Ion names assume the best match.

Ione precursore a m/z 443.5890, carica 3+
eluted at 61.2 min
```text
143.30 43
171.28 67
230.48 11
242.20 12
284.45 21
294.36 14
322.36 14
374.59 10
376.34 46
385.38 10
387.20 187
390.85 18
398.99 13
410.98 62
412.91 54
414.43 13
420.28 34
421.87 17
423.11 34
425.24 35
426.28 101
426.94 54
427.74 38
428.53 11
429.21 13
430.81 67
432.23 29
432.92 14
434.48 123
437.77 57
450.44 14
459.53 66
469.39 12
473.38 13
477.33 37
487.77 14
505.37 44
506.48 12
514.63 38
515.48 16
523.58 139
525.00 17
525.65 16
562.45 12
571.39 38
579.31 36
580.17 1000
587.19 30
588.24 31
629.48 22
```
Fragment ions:
376.34  y1 +K(+229.16)
505.37  y2 +E
459.53  y5²⁺ +HFQ
523.58  y6²⁺ +Q
580.17  y7²⁺ +I
387.20  y7³⁺
629.48  y8²⁺ +V
171.28  b2 +AV
412.91  b7²⁺
477.33  b8²⁺ +E
506.48  y2 M+1
Interpretation: AVIQHFQEK(+229.16) (confidence 0.99)
Modifications: a TMT 6/10/11-plex tag on K9; Calculated monoisotopic mass: 1327.7451 Da; Mass error: +0.0 ppm; Share of listed intensity explained: 59%; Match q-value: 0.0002; Precursor neutral mass: 1327.745 Da; Order not fixed by the main ion series: H5-Q7

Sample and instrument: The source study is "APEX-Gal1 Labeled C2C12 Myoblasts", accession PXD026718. The sample was prepared from Mus musculus. The study looks for cell-surface interaction partners of the glycan binding protein galectin-1 in mouse myoblasts, since these interactions influence myogenic differentiation. A proximity labeling (APEX) galectin-1 construct biotinylated nearby proteins, which were enriched on streptavidin and quantified by TMT-multiplexed LC-MS/MS. Recorded for this sample: strain: C2C12; material: myoblast cells; treatment: APEX-galectin-1 proximity labeling; extract: streptavidin enrichment of biotinylated proteins. Digestion: trypsin. For these measurements the instrument was Orbitrap Fusion and fragmentation was done by CID. Fragment m/z values are accurate only to about 0.5.